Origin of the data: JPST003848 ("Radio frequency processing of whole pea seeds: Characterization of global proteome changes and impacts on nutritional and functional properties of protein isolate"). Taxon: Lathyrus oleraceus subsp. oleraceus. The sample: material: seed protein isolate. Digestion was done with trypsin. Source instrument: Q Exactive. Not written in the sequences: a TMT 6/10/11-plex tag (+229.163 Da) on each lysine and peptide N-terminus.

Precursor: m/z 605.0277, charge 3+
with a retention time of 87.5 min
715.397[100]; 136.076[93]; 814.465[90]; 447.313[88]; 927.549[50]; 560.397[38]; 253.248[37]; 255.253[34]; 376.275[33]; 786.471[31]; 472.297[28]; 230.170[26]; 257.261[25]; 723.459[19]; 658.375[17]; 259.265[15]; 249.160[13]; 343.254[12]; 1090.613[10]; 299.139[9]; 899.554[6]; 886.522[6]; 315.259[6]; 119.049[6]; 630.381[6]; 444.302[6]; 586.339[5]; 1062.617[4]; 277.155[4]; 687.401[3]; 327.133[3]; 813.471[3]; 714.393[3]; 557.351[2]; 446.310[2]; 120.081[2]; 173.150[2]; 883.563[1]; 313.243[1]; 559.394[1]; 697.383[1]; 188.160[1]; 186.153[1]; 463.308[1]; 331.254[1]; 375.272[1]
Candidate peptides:
1. LEWGVLYYIAK (near certain)
Mods: only the fixed ones | Molecular formula: C84[13C]8H139N15[15N]2O20 | Neutral mass: 1812.061 Da
Identified fragments:
  136.076 Y immonium
  230.170 cleaved tag
  249.160 int LY-CO
  277.155 int LY
  299.139 int YY-CO
  315.259 a(1)
  327.133 int YY
  343.254 b(1)
  376.275 y(1)
  444.302 a(2)
  447.313 y(2)
  472.297 b(2)
  560.397 y(3)
  630.381 a(3)
  658.375 b(3)
  687.401 a(4)
  697.383 b(4)-H2O
  715.397 b(4)
  723.459 y(4)
  786.471 a(5)
  814.465 b(5)
  886.522 y(5)
  899.554 a(6)
  927.549 b(6)
  1062.617 a(7)
  1090.613 b(7)